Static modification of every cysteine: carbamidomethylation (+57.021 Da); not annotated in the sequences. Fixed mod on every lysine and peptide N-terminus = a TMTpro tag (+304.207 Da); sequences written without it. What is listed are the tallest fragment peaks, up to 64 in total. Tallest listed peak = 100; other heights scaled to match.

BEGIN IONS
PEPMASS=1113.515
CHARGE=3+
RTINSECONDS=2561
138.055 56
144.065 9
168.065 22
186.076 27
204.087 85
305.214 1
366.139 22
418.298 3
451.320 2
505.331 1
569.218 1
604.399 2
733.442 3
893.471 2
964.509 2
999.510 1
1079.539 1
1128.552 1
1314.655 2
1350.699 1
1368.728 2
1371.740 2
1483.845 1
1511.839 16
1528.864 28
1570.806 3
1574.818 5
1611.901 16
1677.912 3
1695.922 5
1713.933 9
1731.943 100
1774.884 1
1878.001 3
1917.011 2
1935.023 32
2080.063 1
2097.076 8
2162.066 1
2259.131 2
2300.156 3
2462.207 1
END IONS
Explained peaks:
y1	451.320
b1	418.298
b2	505.331
b3	604.399
b4	733.442
b5	893.471
b6	964.509
oxonium HexNAc fragment	138.055
oxonium HexNAc fragment	144.065
oxonium HexNAc-2H2O	168.065
oxonium HexNAc-H2O	186.076
oxonium HexNAc	204.087
oxonium HexHexNAc	366.139
Y0	1528.864
Y1	1731.943
Y1+Fuc	1878.001
Y2	1935.023
Y3	2097.076
Y4	2259.131
tag ion	305.214
Proposed peptide: LSVECAN(+1809.67)K (prob. 0.90)
Modified residues: an N-glycan of composition HexNAc5Hex4Fuc1 on N7 | Elemental formula: C123[13C]14H230N18[15N]4O69S | Monoisotopic mass: 3337.5237 Da | Explained intensity: 83% | Bonds covered: 7 of 7 | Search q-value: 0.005 | Protein match: Synaptophysin (Syp, P07825) | Measured neutral mass: 3337.523 Da

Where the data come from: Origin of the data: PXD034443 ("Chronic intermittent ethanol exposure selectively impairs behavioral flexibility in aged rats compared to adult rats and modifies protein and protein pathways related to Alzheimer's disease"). Sample: Rattus norvegicus. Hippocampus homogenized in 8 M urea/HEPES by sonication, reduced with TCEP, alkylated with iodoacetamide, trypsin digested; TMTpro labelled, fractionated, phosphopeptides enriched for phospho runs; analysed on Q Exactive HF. Experimental condition: material: hippocampus; time: aged (70 weeks old at start); tmt mix: ethanol gavage and water gavage rats; fraction: 3. Digestion of the proteins employed trypsin. Instrument for these spectra: Q Exactive HF.